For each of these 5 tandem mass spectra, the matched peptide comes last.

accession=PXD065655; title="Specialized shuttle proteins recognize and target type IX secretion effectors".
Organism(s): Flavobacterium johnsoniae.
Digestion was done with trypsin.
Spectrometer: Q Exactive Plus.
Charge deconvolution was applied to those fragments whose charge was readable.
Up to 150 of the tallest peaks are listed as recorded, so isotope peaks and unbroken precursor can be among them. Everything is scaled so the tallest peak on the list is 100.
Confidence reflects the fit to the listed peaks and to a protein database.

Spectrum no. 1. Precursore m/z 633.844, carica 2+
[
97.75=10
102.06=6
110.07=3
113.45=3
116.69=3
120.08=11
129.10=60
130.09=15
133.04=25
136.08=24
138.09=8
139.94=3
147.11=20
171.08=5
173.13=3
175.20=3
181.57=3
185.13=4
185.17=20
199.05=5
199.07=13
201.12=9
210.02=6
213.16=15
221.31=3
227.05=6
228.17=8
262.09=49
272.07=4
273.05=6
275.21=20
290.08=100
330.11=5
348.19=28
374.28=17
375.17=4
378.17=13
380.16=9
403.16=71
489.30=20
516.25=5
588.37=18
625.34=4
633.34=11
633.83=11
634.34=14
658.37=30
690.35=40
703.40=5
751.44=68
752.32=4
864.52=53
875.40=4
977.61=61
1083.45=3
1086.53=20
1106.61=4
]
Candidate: C[Carbamidomethyl]ELLYVDVKK, 0.99
Cleavages seen: 8 of 9
Fragment annotation: 290.08: b2, 403.16: b3, 751.44: y6, 977.61: y8, 129.10: y1-18, 864.52: y7, 262.09: a2, 133.04: a1, 136.08: imm. Y, 275.21: y2, 147.11: y1, 489.30: y4, 588.37: y5, 374.28: y3, 130.09: y1-17, 378.17: internal YVD, 228.17: internal VK, 102.06: imm. E, 516.25: b4, 272.07: b2-18, 875.40: b7-18, 375.17: a3

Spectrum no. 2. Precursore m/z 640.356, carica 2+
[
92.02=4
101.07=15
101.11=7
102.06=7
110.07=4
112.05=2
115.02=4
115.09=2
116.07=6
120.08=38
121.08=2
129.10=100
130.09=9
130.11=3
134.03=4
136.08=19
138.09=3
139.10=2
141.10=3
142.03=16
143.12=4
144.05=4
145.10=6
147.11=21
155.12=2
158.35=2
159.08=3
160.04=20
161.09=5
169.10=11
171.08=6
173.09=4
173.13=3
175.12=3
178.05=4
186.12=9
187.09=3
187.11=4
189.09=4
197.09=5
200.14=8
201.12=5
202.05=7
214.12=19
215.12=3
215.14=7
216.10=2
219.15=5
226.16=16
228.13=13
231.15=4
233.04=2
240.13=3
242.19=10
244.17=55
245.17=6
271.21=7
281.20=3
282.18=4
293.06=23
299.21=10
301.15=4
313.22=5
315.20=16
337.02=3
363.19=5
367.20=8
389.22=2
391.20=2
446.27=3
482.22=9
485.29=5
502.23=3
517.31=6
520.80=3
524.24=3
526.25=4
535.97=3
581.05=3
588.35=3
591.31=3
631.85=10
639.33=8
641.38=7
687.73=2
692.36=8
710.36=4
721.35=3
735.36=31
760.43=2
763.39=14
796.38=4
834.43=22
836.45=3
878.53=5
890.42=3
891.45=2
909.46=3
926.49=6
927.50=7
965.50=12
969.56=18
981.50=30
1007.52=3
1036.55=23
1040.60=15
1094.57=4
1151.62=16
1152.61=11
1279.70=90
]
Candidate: KGIFAATFEAPK, 0.99
Cleavages seen: 11 of 11
Fragment annotation: 129.10: y1-18, 1279.70: p, 244.17: y2, 120.08: imm. F, 981.50: y9, 1036.55: b10, 834.43: y8, 147.11: y1, 315.20: y3, 1151.62: y11, 226.16: y2-18, 763.39: y7, 965.50: b9, 169.10: b2-17, 299.21: b3, 631.85: p-17^2, 130.09: y1-17, 186.12: b2, 692.36: y6, 271.21: a3, 102.06: imm. E, 101.11: a1, 245.17: y2 13C, 517.31: b5, 282.18: b3-17, 281.20: b3-18, 836.45: b8, 588.35: b6, 446.27: b4, 591.31: y5, 130.11: y1-18 13C, 391.20: internal FAAT, 389.22: internal GIFA, 121.08: imm. F 13C

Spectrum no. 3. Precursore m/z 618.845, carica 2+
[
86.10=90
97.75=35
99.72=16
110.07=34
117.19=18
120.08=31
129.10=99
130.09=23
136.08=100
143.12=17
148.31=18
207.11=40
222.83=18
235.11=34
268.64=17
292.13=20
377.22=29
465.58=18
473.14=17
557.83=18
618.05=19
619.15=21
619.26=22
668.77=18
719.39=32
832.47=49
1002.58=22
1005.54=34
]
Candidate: YAGIISEVEKK, 0.90
Cleavages seen: 4 of 10
Fragment annotation: 136.08: imm. Y, 129.10: y1-18, 86.10: imm. L/I, 832.47: y7, 207.11: a2, 235.11: b2, 719.39: y6, 130.09: y1-17, 1002.58: y9, 292.13: b3

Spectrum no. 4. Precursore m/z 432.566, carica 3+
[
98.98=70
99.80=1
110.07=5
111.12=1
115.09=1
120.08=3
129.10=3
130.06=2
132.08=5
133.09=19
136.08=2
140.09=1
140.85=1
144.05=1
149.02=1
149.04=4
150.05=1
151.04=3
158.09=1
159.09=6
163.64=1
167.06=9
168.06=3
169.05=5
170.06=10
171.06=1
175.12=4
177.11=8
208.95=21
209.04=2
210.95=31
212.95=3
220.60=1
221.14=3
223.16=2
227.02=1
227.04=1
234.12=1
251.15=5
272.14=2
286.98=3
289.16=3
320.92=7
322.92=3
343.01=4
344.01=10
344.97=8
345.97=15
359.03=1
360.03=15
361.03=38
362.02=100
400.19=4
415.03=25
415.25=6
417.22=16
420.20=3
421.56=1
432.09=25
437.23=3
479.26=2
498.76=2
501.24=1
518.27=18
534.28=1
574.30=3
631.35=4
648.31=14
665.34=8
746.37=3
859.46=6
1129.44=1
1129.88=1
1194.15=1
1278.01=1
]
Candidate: WLHLDITQNR, 0.99
Cleavages seen: 8 of 9
Fragment annotation: 518.27: y4, 417.22: y3, 665.34: b5, 159.09: imm. W, 859.46: y7, 110.07: imm. H, 175.12: y1, 631.35: y5, 400.19: y3-17, 289.16: y2, 746.37: y6, 437.23: b3, 498.76: y8^2, 272.14: y2-17, 501.24: y4-17, 158.09: y1-17

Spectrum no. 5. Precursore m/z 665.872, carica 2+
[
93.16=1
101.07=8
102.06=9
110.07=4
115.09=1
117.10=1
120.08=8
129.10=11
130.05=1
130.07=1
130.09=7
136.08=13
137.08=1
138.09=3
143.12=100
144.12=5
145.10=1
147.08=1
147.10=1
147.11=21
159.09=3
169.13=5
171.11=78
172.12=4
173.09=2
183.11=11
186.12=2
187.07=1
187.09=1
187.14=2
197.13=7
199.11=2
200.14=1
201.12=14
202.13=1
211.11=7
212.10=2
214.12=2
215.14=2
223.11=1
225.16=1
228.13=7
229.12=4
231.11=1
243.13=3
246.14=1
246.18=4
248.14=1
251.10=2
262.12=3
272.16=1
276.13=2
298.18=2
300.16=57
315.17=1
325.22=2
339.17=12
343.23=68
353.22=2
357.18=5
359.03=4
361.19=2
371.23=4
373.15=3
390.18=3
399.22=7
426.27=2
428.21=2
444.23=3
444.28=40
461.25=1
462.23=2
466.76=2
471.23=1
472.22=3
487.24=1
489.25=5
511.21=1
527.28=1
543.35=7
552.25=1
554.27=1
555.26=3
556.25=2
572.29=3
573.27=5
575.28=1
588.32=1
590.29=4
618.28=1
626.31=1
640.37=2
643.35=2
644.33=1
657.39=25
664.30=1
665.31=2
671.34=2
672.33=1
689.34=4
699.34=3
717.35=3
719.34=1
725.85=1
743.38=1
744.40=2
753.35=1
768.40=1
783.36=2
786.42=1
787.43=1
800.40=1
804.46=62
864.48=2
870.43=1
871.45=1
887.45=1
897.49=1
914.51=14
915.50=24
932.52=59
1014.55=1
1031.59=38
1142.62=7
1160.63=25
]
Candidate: GIEVQFNVTPVK, 0.99
Cleavages seen: 10 of 11
Fragment annotation: 143.12: a2, 171.11: b2, 343.23: y3, 804.46: y7, 932.52: y8, 300.16: b3, 444.28: y4, 1031.59: y9, 657.39: y6, 1160.63: y10, 915.50: y8-17, 147.11: y1, 201.12: internal VT, 914.51: y8-18, 339.17: internal EVQ-18, 183.11: internal VT-18, 129.10: y1-18, 102.06: imm. E, 120.08: imm. F, 101.07: imm. Q, 1142.62: y10-18, 197.13: internal PV, 228.13: internal VQ, 543.35: y5, 211.11: internal EV-18, 130.09: y1-17, 399.22: b4, 357.18: internal EVQ, 169.13: internal PV-28, 489.25: internal VQFN, 144.12: a2 13C, 229.12: internal EV, 246.18: y2, 371.23: a4, 172.12: b2 13C, 243.13: internal IE, 262.12: internal FN, 390.18: internal QFN, 462.23: internal FNVT, 325.22: y3-18, 215.14: internal IE-28, 214.12: internal NV, 276.13: internal QF, 361.19: internal FNV, 640.37: y6-17, 426.27: y4-18, 298.18: internal VTP, 199.11: internal TP, 466.76: y8^2, 186.12: internal NV-28, 248.14: internal QF-28, 272.16: a3, 787.43: y7-17, 887.45: b8, 527.28: b5, 315.17: internal NVT, 200.14: internal VQ-28, 202.13: internal VT 13C, 870.43: b8-17